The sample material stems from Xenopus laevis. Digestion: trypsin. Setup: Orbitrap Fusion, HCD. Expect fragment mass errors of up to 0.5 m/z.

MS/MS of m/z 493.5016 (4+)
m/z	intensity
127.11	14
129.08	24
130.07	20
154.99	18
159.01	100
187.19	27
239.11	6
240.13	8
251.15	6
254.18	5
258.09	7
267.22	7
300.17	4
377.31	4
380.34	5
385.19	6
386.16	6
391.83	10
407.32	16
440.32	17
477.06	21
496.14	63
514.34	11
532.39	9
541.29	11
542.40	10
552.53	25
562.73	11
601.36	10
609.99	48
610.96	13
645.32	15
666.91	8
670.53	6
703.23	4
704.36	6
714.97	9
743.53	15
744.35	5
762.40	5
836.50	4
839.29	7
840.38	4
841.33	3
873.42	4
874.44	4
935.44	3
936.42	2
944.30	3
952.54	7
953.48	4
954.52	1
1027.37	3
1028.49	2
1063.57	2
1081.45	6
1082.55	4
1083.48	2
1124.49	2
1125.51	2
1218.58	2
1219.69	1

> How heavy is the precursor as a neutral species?
Result 1969.977 Da; calc: (m/z − 1.00728) × 4.

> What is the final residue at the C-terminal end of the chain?
Lysine (K)

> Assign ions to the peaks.
645.32 y(5), 391.83 y(6)++ +H, 839.29 y(7) +G, 952.54 y(8) +L, 1081.45 y(9) +E, 541.29 y(9)++, 1218.58 y(10) +H, 609.99 y(10)++, 714.97 y(12)++ +PI, 743.53 y(13)++ +G, 496.14 y(13)+++, 836.50 y(14)++ +W, 187.19 b(2) +EG, 300.17 b(3) +L, 129.08 y(1)-H2O, 258.09 y(2)-NH3, 385.19 y(3)-H2O, 386.16 y(3)-NH3, 514.34 y(4)-NH3, 935.44 y(8)-NH3, 532.39 y(9)-H2O++, 477.06 y(8)++ or y(12)+++, 159.01 immonium W, 840.38 y(7) 13C, 953.48 y(8) 13C, 1082.55 y(9) 13C, 1219.69 y(10) 13C

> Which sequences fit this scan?
EGLWGPIHELGHNQQQK - 99%

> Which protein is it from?
TRPM8 channel-associated factor homolog (LOC108711268, A0A1L8GZZ1), residues 734 to 750.

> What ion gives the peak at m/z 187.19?
What appears at m/z 187.19 is b(2), namely the first 2 residues (EG), charge 1+.